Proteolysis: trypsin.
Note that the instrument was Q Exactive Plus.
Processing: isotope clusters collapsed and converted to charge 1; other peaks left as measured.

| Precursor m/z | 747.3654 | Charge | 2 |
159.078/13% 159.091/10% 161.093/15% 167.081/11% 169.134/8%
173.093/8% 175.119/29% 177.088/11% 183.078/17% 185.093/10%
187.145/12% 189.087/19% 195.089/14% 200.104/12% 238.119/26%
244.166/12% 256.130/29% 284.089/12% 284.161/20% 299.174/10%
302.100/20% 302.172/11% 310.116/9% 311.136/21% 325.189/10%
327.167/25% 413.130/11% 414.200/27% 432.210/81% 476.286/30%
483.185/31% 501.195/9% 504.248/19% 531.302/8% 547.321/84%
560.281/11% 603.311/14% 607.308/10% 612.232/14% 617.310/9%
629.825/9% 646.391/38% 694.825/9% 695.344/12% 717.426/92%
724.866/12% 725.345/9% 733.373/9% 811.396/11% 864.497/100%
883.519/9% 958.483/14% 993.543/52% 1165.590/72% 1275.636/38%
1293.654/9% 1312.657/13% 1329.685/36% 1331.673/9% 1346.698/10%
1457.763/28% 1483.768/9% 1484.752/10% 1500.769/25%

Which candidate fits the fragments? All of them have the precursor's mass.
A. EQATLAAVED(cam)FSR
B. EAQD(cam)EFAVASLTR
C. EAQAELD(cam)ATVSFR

Final answer: B, EAQD(cam)EFAVASLTR. b and y ions matched in the spectrum: 2 for A, 10 for B and 3 for C.

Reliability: fairly high, 90%
Annotation: 159.078 = int(AS) | 173.093 = a2 | 175.119 = y1 | 183.078 = b2-H2O | 200.104 = int(AQ) | 284.089 = int(D(cam)E-H2O) | 284.161 = int(SLT-H2O) | 302.100 = int(D(cam)E) | 302.172 = int(SLT) | 311.136 = b3-H2O | 476.286 = y4 | 483.185 = b4-H2O | 501.195 = b4 | 547.321 = y5 | 612.232 = b5-H2O | 646.391 = y6 | 717.426 = y7 | 864.497 = y8 | 993.543 = y9 | 1165.590 = y10 | 1275.636 = y11-H2O | 1293.654 = y11